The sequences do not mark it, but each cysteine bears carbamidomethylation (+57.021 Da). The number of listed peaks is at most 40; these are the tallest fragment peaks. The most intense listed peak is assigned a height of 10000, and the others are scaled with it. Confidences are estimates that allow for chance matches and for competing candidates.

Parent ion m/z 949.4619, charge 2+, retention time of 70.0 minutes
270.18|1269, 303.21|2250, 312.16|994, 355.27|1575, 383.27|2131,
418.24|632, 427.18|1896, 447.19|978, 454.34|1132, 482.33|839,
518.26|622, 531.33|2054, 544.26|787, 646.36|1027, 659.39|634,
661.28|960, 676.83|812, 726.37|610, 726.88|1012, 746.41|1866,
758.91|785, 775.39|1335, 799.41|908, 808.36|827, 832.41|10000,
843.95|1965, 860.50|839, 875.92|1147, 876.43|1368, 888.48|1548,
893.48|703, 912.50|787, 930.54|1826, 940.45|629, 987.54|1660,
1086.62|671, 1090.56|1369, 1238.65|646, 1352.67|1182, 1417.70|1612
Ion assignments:
303.21 → y2
312.16 → int. PDV
418.24 → y3
427.18 → int. PDVD
447.19 → b4
531.33 → y4
659.39 → y5
661.28 → b6
676.83 → y11^2+
726.37 → y12^2+
746.41 → y6
808.36 → b7
832.41 → y14^2+
875.92 → y15^2+
876.43 → y15^2+ isotope
930.54 → y8
940.45 → parent-H2O^2+
1090.56 → y9
1352.67 → y11
Proposed peptides:
* FSPDVDFCALSQLDKR	0.99
Elemental formula: C83H128N22O27S | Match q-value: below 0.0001 | Observed mass: 1896.909 Da

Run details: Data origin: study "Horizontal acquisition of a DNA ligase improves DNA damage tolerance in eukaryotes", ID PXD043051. Material from Adineta vaga was analysed. Experimental condition: material: whole animal soluble protein extract. Digest: trypsin. Acquired on timsTOF Pro.